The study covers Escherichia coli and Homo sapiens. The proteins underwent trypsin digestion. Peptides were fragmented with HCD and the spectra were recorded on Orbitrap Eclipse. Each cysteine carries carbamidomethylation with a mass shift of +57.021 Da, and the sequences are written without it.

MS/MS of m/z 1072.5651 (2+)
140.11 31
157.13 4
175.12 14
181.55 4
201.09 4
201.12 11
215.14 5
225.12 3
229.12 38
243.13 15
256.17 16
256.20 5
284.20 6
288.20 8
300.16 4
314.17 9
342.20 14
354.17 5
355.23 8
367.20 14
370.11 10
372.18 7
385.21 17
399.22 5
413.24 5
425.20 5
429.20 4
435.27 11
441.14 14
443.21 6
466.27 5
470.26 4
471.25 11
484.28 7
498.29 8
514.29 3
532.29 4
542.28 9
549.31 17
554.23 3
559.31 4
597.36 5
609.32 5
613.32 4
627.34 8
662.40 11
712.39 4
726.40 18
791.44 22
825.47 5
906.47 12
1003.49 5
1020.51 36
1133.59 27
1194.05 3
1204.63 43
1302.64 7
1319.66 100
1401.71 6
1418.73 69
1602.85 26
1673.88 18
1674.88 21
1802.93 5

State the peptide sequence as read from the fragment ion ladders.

Precursor neutral mass is 2143.116 Da (m/z 1072.5651, charge state 2+).

Reading the y ions from the C-terminus, with water plus a proton (19.018) as the start:
y1 175.12: +156.10 = R
y2 288.20: +113.08 = L/I
y3 435.27: +147.07 = F
y4 549.31: +114.04 = N
y5 662.40: +113.09 = L/I
y6 791.44: +129.04 = E
y7 906.47: +115.03 = D
y8 1020.51: +114.04 = N
y9 1133.59: +113.08 = L/I
y10 1204.63: +71.04 = A
y11 1319.66: +115.03 = D
y12 1418.73: +99.07 = V
y? 1602.85: +184.12 = tentatively A + L/I, order unknown
y? 1673.88: +71.03 = A
y? 1802.93: +129.05 = E
Going from the last y ion to the whole peptide (MH+): 341.19 = a gap of unknown composition

b-ion series, N-terminus onward, starting at 1.007 (a proton):
b2 229.12: +228.11 = tentatively D + L/I, or E + V, or M + P, order unknown
b3 342.20: +113.08 = L/I
b4 471.25: +129.05 = E
b5 542.28: +71.03 = A
b? 726.40: +184.12 = tentatively A + L/I, order unknown
b? 825.47: +99.07 = V

That gives (228.11 Da)LEA(184.12 Da)VDALNDELNFLR; these steps do not settle the rest. L = Leu or Ile.

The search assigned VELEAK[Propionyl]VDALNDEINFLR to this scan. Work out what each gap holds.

228.11 Da is VE, whose residues add up to 228.111.
184.12 Da is K[Propionyl], whose residues add up to 184.121.
The whole peptide comes to 2143.116 Da, against 2143.116 measured.

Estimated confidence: strong, 90%
Assigned peaks:
175.12,y1
288.20,y2
435.27,y3
549.31,y4
662.40,y5
791.44,y6
906.47,y7
1020.51,y8
1133.59,y9
1204.63,y10
1319.66,y11
1418.73,y12
1602.85,y13
1673.88,y14
1802.93,y15
229.12,b2
342.20,b3
471.25,b4
542.28,b5
726.40,b6
825.47,b7
532.29,y4-NH3
1003.49,y8-NH3
1302.64,y11-NH3
1401.71,y12-NH3
201.12,a2
514.29,a5
201.09,EA internal
215.14,EL-CO internal
225.12,EL-H2O internal
243.13,EL internal
256.17,AK[Propionyl] internal
256.20,K[Propionyl]V-CO internal
284.20,K[Propionyl]V internal
300.16,DAL internal
314.17,LEA internal
354.17,ELE-H2O internal
355.23,AK[Propionyl]V internal
367.20,EAK[Propionyl]-H2O internal
372.18,ELE internal
385.21,EAK[Propionyl] internal
399.22,K[Propionyl]VD internal
443.21,ELEA internal
470.26,AK[Propionyl]VD internal
484.28,EAK[Propionyl]V internal
498.29,LEAK[Propionyl] internal
1674.88,y14 isotope